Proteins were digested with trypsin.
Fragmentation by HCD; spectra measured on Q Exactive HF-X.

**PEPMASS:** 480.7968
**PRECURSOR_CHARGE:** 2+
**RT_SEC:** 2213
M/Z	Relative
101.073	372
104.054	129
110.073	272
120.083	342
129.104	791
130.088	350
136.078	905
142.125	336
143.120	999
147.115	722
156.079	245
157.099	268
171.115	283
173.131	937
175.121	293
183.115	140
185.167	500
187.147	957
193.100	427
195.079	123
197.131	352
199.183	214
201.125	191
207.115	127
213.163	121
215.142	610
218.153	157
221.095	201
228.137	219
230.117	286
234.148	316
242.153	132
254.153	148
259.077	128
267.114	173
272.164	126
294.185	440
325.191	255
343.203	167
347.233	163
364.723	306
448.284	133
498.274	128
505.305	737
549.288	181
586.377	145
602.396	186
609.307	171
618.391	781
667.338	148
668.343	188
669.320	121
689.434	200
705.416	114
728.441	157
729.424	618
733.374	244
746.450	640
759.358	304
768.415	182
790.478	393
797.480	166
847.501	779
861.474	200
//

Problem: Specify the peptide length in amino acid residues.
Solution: A total of 9 residues.

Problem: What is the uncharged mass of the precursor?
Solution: (m/z − 1.00728) × 2 = 959.579 Da.

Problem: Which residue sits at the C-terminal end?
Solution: It is lysine (K).

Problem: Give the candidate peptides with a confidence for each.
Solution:
1) ITQLGTLSK - 99%

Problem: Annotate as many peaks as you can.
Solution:
m/z 101.073: immonium Q
m/z 129.104: y1-H2O
m/z 130.088: y1-NH3
m/z 147.115: y1
m/z 187.147: a2
m/z 197.131: b2-H2O
m/z 215.142: b2
m/z 234.148: y2
m/z 254.153: int LGT-H2O
m/z 272.164: int LGT
m/z 325.191: b3-H2O
m/z 343.203: b3
m/z 347.233: y3
m/z 364.723: y7-H2O++
m/z 448.284: y4
m/z 505.305: y5
m/z 618.391: y6
m/z 728.441: y7-H2O
m/z 729.424: y7-NH3
m/z 746.450: y7
m/z 847.501: y8

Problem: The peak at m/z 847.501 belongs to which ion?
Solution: m/z 847.501 = y8; the last 8 residues (TQLGTLSK), charge 1+.

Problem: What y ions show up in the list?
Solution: y1, y2, y3, y4, y5, y6, y7 and y8.

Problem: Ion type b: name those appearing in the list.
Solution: b2 and b3.